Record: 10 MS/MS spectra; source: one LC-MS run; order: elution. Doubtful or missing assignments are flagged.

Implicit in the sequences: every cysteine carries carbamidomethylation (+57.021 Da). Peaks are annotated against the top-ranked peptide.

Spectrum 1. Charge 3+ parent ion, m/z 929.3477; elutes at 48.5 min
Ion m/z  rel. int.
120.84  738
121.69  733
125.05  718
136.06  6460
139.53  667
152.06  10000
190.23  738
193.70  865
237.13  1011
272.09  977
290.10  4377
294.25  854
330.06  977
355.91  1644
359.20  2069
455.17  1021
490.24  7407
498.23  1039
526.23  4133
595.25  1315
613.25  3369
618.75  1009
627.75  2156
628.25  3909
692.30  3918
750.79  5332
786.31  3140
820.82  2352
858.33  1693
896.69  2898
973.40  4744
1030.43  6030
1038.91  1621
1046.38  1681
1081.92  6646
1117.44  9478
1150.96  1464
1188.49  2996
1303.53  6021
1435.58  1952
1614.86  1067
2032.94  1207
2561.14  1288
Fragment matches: y_3 +PSR at 359.20, y_4 +M at 490.24, y_6 +SD at 692.30, b_3 +SSD at 290.10, b_5 +VH at 526.23, b_6 +S at 613.25, b_12 at 1117.44, b_13²⁺ +H at 627.75, b_15²⁺ +MD at 750.79, b_16²⁺ +A at 786.31, b_18²⁺ +SG at 858.33, y_9-H3PO4 at 973.40, y_10-H3PO4 at 1030.43, y_12-H3PO4 at 1188.49, y_13-H3PO4 at 1303.53, y_22-H3PO4²⁺ at 1081.92, b_3-H2O at 272.09, b_6-H2O at 595.25, b_13-H2O²⁺ at 618.75, b_17-H2O²⁺ at 820.82, a_5 at 498.23, prec-H3PO4³⁺ at 896.69, internal VH at 237.13
Top candidate: SSDVHSSGSSDAHMDASGPS[+79.9663]DSDMPSR 98%
Error: -0.6 ppm
Residues the ladder does not order: S1-D3, V4-H5, S7-A12, M14-D15, S17-G18, P19-D21, S22-D23, P25-R27

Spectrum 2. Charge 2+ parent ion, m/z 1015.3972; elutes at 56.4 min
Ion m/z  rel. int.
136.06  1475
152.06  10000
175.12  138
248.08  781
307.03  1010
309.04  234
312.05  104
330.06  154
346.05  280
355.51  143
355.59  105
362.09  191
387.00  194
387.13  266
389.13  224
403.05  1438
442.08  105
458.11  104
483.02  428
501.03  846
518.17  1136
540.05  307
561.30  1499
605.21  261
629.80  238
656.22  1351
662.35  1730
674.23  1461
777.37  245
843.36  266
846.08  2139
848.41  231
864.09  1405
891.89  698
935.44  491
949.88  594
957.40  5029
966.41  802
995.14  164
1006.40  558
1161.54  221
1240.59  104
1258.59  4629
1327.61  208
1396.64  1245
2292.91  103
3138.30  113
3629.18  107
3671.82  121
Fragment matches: y_1 +R at 175.12, y_5 at 561.30, y_6 +T at 662.35, y_7 +D at 777.37, y_8 +A at 848.41, y_9 +S at 935.44, y_11 +PE at 1161.54, y_12 +P at 1258.59, y_12²⁺ at 629.80, y_17²⁺ at 949.88, b_3 +MPC at 389.13, b_4 +E at 518.17, b_5 +S at 605.21, y_12-H2O at 1240.59, y_13-H3PO4 at 1327.61, b_6-H3PO4 at 674.23, prec-H3PO4²⁺ at 966.41, prec-H2O²⁺ at 1006.40, internal PCE at 387.13
Top candidate: MPCESS[+79.9663]PPESADTPTSTR 98%
Error: -0.4 ppm
Residues the ladder does not order: P2-C3, P8-E9, P14-T17

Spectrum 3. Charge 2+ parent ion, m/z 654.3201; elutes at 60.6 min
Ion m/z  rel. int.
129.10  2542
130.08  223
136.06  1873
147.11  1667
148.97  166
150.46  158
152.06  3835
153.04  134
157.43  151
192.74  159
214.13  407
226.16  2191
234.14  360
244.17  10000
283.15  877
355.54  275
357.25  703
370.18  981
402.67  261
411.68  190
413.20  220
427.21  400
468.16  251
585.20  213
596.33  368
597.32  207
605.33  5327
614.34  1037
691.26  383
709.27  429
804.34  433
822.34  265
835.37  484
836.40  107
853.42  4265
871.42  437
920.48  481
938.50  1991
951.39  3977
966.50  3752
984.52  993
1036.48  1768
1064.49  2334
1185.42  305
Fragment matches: y_1 +K at 147.11, y_2 +P at 244.17, y_3 +I at 357.25, b_2 +RG at 214.13, b_4 +SS[+79.9663] at 468.16, b_7 +PGS at 709.27, b_8 +L at 822.34, b_8²⁺ at 411.68, b_9 +E at 951.39, b_10 +I at 1064.49, y_1-H2O at 129.10, y_2-H2O at 226.16, b_3-H2O at 283.15, b_4-H3PO4 at 370.18, b_7-H2O at 691.26, b_8-H2O at 804.34, b_8-H2O²⁺ at 402.67, b_9-H3PO4 at 853.42, b_9-H3PO4²⁺ at 427.21, b_10-H3PO4 at 966.50, prec-H3PO4²⁺ at 605.33
Top candidate: RGSS[+79.9663]PGSLEIPK 55%; or RGS[+79.9663]SPGSLEIPK 45%

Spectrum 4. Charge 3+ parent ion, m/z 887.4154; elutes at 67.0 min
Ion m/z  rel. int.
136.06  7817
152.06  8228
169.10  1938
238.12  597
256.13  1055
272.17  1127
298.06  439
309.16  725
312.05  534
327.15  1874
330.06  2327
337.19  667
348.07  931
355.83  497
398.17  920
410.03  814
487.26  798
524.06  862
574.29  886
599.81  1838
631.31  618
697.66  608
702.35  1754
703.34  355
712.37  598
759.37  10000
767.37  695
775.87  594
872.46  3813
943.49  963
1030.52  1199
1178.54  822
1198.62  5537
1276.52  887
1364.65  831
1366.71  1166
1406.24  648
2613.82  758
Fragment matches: y_2 +PR at 272.17, y_4 +SQ at 487.26, y_5 +S at 574.29, y_7 +GA at 702.35, y_8 +G at 759.37, y_9 +I at 872.46, y_10 +A at 943.49, y_11 +S at 1030.52, y_13 +PA at 1198.62, y_13²⁺ at 599.81, y_15 +PA at 1366.71, y_16²⁺ +S[+79.9663] at 767.37, b_5-H2O at 398.17, b_14-H2O at 1276.52, b_16-H3PO4 at 1364.65, internal PA at 169.10, internal PTG-H2O at 238.12, internal PTG at 256.13, internal PAPA at 337.19
Top candidate: [+42.0106]-ASGSAGKPTGEAAS[+79.9663]PAPASAIGGASSQPR 45%; or [+42.0106]-ASGS[+79.9663]AGKPTGEAASPAPASAIGGASSQPR 25%; or [+42.0106]-AS[+79.9663]GSAGKPTGEAASPAPASAIGGASSQPR 15%; or [+42.0106]-ASGSAGKPT[+79.9663]GEAASPAPASAIGGASSQPR 10%

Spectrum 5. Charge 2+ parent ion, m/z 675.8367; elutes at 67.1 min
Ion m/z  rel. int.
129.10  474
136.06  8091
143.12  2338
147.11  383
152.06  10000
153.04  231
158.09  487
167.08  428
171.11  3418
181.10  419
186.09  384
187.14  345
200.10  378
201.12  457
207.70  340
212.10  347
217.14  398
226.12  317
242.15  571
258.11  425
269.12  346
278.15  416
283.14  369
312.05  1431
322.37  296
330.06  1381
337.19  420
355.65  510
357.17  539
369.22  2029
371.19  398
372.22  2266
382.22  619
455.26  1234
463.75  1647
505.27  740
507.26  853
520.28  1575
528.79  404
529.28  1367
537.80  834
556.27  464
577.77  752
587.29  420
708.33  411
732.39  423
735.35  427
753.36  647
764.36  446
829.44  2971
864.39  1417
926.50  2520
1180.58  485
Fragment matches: y_1 +K at 147.11, y_3 +PQ at 372.22, y_6 +LST[+79.9663] at 753.36, b_2 +VA at 171.11, b_3 +A at 242.15, b_4 +D at 357.17, y_1-H2O at 129.10, y_4-H3PO4 at 455.26, y_6-H2O at 735.35, y_7-NH3 at 864.39, a_2 at 143.12, internal AAD at 258.11, internal AADL at 371.19
Top candidate: VAADLQLST[+79.9663]PQK 95%
Error: -0.3 ppm
Residues the ladder does not order: V1-A2, L5-Q6, L7-T9, P10-Q11

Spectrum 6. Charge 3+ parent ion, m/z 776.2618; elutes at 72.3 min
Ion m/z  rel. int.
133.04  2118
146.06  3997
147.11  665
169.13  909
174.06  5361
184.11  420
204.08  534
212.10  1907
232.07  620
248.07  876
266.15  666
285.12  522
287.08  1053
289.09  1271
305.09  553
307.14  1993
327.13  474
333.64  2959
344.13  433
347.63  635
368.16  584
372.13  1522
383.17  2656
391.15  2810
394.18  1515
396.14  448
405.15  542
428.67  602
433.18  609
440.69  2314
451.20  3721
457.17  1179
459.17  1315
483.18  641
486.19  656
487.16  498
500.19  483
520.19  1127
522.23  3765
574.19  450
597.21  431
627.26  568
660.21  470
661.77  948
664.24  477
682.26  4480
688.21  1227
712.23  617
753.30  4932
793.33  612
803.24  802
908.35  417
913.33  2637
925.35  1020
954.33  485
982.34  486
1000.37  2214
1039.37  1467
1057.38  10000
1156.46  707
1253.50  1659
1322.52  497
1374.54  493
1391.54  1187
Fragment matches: y_1 +K at 147.11, y_2 +C at 307.14, y_3 +S at 394.18, y_4 +G at 451.20, y_5 +A at 522.23, y_6 +C at 682.26, y_7 +A at 753.30, y_8 +C at 913.33, y_8²⁺ at 457.17, y_9 +S at 1000.37, y_10 +G at 1057.38, y_11 +V at 1156.46, y_12 +P at 1253.50, y_12²⁺ at 627.26, b_1 +[+42.0106]-M at 174.06, b_2 +D at 289.09, b_5 +PNC at 660.21, y_4-H2O at 433.18, y_10-H2O at 1039.37, y_10-H2O²⁺ at 520.19, y_13-H3PO4 at 1322.52, y_13-H3PO4²⁺ at 661.77, a_1 at 146.06, internal PN-CO at 184.11, internal CA-CO at 204.08, internal PN at 212.10, internal CA at 232.07, internal CS at 248.07, internal GSC-H2O at 287.08, internal GSC at 305.09, internal DPN at 327.13, internal PNC at 372.13, internal PNCS at 459.17, internal DPNC at 487.16, imm C(cam) at 133.04
Top candidate: [+42.0106]-MDPNCSCS[+79.9663]PVGSCACAGSCK 95%
Error: -0.7 ppm
Residues the ladder does not order: P3-C5, S6-S8

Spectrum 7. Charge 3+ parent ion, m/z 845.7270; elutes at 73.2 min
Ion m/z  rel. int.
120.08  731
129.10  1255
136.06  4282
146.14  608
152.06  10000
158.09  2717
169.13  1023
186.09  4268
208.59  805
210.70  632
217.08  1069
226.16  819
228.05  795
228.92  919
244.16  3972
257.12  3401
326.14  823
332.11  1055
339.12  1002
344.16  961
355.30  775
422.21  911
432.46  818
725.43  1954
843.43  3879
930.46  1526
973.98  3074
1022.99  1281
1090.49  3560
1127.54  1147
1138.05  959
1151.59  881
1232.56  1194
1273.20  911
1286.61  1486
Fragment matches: y_2 +PK at 244.16, y_9 at 843.43, y_9²⁺ at 422.21, y_10 +S at 930.46, y_11 +C at 1090.49, y_13 +PV at 1286.61, y_19²⁺ at 1022.99, b_2 +NA at 186.09, b_3 +A at 257.12, b_4 +S at 344.16, y_1-H2O at 129.10, y_2-H2O at 226.16, y_19-H3PO4²⁺ at 973.98, b_4-H2O at 326.14, b_11-H3PO4 at 1151.59, b_11-NH3 at 1232.56, a_2 at 158.09, internal SE at 217.08, imm F at 120.08
Top candidate: NAASFPLRS[+79.9663]PQPVCSPAGSEGTPK 90%
Error: -1.3 ppm
Residues the ladder does not order: N1-A2, P6-Q11, P12-V13, P16-T22, P23-K24

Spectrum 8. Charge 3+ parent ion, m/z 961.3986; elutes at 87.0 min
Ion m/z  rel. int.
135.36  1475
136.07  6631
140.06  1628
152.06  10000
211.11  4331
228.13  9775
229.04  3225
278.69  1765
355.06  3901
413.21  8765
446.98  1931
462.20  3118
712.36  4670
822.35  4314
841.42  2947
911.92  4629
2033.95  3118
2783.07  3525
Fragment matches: y_3 +HEK at 413.21, y_6 +GEI at 712.36, y_7 +E at 841.42, y_24 at 2783.07, b_2 +VQ at 228.13, b_2-NH3 at 211.11
Top candidate: VQSGM[+15.9949]GLILQGYES[+79.9663]GS[+79.9663]EEEGEIHEK 15%; or VQSGM[+15.9949]GLILQGY[+79.9663]ESGS[+79.9663]EEEGEIHEK 10%; or VQSGM[+15.9949]GLILQGY[+79.9663]ES[+79.9663]GSEEEGEIHEK 10%; or VQS[+79.9663]GM[+15.9949]GLILQGYES[+79.9663]GSEEEGEIHEK 10%

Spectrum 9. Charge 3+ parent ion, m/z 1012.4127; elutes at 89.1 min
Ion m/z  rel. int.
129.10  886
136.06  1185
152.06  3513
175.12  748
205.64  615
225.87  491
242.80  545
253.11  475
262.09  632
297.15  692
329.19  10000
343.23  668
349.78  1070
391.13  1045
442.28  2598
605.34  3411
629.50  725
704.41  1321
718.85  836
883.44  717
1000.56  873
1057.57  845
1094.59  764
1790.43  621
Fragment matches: y_1 +R at 175.12, y_3 +PG at 329.19, y_4 +L at 442.28, y_5 +Y at 605.34, y_6 +V at 704.41, y_9 +PAQ at 1000.56, y_10 +G at 1057.57, b_2 +TC at 262.09, b_3 +E at 391.13, internal PAQ at 297.15
Top candidate: TCETGEPMEAESGDTSS[+79.9663]EGPAQVYLPGR 30%; or TCETGEPMEAESGDTS[+79.9663]SEGPAQVYLPGR 20%; or TCETGEPMEAES[+79.9663]GDTSSEGPAQVYLPGR 15%; or TCET[+79.9663]GEPMEAESGDTSSEGPAQVYLPGR 15%

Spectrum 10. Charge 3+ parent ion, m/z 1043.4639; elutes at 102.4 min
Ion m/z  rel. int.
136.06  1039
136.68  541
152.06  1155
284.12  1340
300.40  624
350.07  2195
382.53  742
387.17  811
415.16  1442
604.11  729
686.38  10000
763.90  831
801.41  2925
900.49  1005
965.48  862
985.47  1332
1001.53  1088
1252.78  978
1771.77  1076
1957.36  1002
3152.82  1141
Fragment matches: y_6 at 686.38, y_7 +D at 801.41, y_8 +V at 900.49, y_9 +T at 1001.53, b_3 +DPA at 284.12, b_4 +M at 415.16, b_10-H3PO4 at 985.47, a_4 at 387.17
Top candidate: DPAMSSVTLT[+79.9663]PPTS[+79.9663]PEEVQTVDPQSVQK 35%; or DPAMSS[+79.9663]VTLTPPTS[+79.9663]PEEVQTVDPQSVQK 15%; or DPAMSSVT[+79.9663]LTPPTS[+79.9663]PEEVQTVDPQSVQK 10%; or DPAMS[+79.9663]SVTLTPPTS[+79.9663]PEEVQTVDPQSVQK 10%

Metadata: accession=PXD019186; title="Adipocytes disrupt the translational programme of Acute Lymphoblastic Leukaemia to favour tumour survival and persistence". Sample from Homo sapiens. Nalm-6 cells isolated from co-culture, lysed in urea buffer, reduced, alkylated and trypsin digested; desalted on Oasis HLB, phosphopeptides enriched with TiO2; nanoLC (EASY-Spray C18) Q Exactive Plus, data-dependent top-15 HCD. Experimental condition: strain: Nalm-6; material: leukaemia cells isolated from co-culture; health: acute lymphoblastic leukaemia; medium: RPMI 1640 with 10% FBS; extract: phosphopeptides (TiO2 enrichment). Protease for the digest: trypsin.